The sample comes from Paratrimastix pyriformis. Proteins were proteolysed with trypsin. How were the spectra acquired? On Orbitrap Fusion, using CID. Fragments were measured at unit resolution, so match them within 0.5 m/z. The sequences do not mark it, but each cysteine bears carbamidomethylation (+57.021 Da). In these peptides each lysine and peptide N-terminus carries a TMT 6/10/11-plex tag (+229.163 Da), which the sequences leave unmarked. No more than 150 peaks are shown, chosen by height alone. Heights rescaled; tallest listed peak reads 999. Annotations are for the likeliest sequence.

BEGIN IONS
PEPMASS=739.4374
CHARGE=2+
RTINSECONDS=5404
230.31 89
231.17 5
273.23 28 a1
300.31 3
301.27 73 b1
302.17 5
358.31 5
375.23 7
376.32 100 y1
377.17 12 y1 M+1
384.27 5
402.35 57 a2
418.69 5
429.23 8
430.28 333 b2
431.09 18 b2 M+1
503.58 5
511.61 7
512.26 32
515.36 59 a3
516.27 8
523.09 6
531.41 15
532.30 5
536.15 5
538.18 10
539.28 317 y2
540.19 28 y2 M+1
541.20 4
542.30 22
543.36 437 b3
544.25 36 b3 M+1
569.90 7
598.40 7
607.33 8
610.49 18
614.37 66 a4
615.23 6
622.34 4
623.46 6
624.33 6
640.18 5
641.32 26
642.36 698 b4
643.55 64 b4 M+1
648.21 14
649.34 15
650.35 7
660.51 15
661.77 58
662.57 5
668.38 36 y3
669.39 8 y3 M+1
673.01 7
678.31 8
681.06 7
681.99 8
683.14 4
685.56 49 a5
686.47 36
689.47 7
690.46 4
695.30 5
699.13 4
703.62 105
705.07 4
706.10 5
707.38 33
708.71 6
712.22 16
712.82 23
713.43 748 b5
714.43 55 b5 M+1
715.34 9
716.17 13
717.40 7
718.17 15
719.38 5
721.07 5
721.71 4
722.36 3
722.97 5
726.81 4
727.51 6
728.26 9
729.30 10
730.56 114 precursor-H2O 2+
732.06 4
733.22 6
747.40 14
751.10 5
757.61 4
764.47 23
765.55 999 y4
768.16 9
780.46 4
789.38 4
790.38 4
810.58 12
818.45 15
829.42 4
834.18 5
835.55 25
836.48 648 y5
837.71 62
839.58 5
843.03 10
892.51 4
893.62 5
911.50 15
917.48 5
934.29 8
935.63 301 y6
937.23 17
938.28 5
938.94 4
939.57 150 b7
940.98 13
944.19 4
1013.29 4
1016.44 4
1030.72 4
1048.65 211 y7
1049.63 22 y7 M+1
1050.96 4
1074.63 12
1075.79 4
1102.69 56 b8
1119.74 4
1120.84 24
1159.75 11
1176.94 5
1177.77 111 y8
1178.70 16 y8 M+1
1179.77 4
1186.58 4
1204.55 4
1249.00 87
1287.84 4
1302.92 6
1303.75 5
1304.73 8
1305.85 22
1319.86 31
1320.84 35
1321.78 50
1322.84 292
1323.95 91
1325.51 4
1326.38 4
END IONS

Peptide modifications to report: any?
No reportable modification.

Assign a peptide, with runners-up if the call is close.
1. AELVAPEYK - 99%

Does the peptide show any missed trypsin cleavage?
No.

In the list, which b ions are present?
b1, b2, b3, b4, b5, b7 and b8.

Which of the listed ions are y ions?
y1, y2, y3, y4, y5, y6, y7 and y8.